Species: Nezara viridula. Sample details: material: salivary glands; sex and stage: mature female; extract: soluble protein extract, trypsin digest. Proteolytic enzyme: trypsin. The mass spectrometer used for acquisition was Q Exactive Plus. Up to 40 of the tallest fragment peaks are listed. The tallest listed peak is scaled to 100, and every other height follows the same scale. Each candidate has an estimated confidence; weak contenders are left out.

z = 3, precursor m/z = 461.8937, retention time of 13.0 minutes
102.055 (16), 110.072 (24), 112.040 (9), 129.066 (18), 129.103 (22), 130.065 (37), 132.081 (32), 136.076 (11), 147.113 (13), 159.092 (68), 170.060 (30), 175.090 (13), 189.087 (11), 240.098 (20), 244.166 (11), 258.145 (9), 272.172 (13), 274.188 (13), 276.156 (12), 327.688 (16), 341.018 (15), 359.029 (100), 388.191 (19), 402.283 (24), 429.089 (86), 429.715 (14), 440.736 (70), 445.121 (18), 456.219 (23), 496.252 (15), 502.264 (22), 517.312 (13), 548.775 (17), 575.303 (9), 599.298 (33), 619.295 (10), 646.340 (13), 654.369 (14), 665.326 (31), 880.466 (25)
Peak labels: 102.055 imm(E), 110.072 imm(H), 129.103 y1-H2O, 147.113 y1, 159.092 imm(W), 327.688 y5 2+, 402.283 y3, 440.736 y7 2+, 456.219 precursor-NH3 3+, 496.252 y8-H2O 2+, 517.312 y4, 548.775 y9 2+, 599.298 y10 2+, 654.369 y5, 880.466 y7
Sequence: WTSEPEHDVRK [confident, 99%]
Error: +1.0 ppm
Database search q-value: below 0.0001
Species: Nezara viridula